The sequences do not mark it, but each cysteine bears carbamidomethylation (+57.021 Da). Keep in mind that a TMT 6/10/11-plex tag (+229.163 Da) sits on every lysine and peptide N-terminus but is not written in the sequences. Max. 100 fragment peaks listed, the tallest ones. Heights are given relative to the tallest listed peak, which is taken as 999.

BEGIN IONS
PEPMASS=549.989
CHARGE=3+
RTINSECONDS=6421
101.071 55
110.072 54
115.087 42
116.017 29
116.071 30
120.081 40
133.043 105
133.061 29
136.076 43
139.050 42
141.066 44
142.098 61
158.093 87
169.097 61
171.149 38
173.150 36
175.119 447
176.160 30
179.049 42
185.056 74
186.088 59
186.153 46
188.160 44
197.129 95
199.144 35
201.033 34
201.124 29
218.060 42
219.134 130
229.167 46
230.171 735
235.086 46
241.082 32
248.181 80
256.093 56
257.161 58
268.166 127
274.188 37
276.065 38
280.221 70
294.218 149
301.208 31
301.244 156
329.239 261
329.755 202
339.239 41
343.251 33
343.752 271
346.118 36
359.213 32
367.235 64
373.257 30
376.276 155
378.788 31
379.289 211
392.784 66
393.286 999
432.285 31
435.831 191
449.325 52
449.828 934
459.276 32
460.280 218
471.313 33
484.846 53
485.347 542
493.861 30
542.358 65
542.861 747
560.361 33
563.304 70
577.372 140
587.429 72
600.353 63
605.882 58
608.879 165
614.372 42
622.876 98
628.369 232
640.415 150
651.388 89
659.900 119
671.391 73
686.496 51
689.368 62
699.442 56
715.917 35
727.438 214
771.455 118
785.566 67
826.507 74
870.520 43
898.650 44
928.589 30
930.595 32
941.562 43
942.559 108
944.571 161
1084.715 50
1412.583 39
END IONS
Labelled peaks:
ion	m/z
y(2)	219.13
b(1)	587.43
b(1)^2	294.22
b(2)	686.50
b(2)^2	343.75
b(3)	785.57
b(3)^2	393.29
b(4)	898.65
b(4)^2	449.83
b(5)^2	485.35
b(6)	1084.72
b(6)^2	542.86
b(7)^2	622.88
b(8)^2	651.39
y(2)-H2O	201.12
internal CGQ	346.12
Imm-Q	101.07
Imm-C(cam)	133.04
intact tag	230.17
Possible identities:
  KVVIADCGQIS (confidence 99%)
Modified residues: only the fixed ones
Molecular formula: C66[13C]8H128N16[15N]2O21S
Theoretical neutral mass: 1646.9431 Da
Matched intensity: 45%
Bond coverage: 9 of 10

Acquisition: Organism(s): Emiliania huxleyi. Digestion enzyme: trypsin. Instrument: Q Exactive HF (fragmentation by HCD).